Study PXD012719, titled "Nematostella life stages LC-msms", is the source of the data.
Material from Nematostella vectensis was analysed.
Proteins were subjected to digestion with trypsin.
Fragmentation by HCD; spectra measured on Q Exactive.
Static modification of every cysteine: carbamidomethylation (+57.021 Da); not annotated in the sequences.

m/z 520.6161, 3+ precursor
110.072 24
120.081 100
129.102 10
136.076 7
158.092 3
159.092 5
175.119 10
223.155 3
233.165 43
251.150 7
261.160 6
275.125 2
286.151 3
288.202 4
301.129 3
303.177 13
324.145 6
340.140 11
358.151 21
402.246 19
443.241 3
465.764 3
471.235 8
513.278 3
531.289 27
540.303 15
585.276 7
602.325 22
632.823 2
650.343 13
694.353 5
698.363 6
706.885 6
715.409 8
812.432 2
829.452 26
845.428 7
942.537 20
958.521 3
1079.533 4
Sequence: FLGYHLNIAEVGAR (0.99)
Theoretical neutral mass: 1558.8256 Da; Precursor mass error: +0.6 ppm; Intensity explained: 86%; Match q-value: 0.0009; Source protein: Vitellogenin (NEMVEDRAFT_v1g205229, A7S177); Position in protein: 754-767; Organism: Nematostella vectensis; Observed mass: 1558.826 Da
Fragment assignments: 120.081 = F immonium | 233.165 = a2 | 531.289 = y5 | 829.452 = y8 | 110.072 = H immonium | 602.325 = y6 | 358.151 = internal-GYH | 942.537 = y9 | 402.246 = y4 | 540.303 = y10(2+) | 303.177 = y3 | 650.343 = y12(2+) | 175.119 = y1 | 471.235 = internal-LGYH | 715.409 = y7 | 136.076 = Y immonium | 845.428 = b7 | 251.150 = internal-HL | 706.885 = y13(2+) | 261.160 = b2 | 223.155 = internal-HL-28 | 158.092 = y1-17 | 286.151 = y3-17 | 958.521 = b8 | 513.278 = y5-18 | 301.129 = internal-YH | 812.432 = y8-17